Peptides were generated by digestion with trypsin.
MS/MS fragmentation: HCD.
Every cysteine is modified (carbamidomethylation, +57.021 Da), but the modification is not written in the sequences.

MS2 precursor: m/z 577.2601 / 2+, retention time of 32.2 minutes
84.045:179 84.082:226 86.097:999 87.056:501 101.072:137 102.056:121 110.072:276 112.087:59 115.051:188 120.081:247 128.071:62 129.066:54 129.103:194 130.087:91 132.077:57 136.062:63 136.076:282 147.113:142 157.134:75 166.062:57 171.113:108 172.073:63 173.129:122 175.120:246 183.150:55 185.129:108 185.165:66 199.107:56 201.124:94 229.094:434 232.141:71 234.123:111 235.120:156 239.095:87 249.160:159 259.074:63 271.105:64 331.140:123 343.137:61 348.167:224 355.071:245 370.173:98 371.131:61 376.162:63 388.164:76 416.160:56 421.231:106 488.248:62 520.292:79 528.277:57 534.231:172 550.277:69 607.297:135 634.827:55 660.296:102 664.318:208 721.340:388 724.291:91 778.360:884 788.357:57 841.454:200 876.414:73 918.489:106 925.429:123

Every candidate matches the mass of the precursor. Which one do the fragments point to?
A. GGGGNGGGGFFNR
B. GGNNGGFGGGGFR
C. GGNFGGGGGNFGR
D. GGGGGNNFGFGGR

C: GGNFGGGGGNFGR. In terms of matched b and y ions, the counts are 6 for A, 6 for B, 11 for C and 6 for D.

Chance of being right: 99%
Peak identities: y9 (778.36), a2 (87.06), b3 (229.09), y8 (721.34), F immonium (120.08), y1 (175.12), a4 (348.17), y7 (664.32), b2 (115.05), y6 (607.30), y10 (925.43), y2 (232.14), y5 (550.28), b4 (376.16), int(GGG) (172.07), R-17 immonium (112.09), b5-17 (416.16)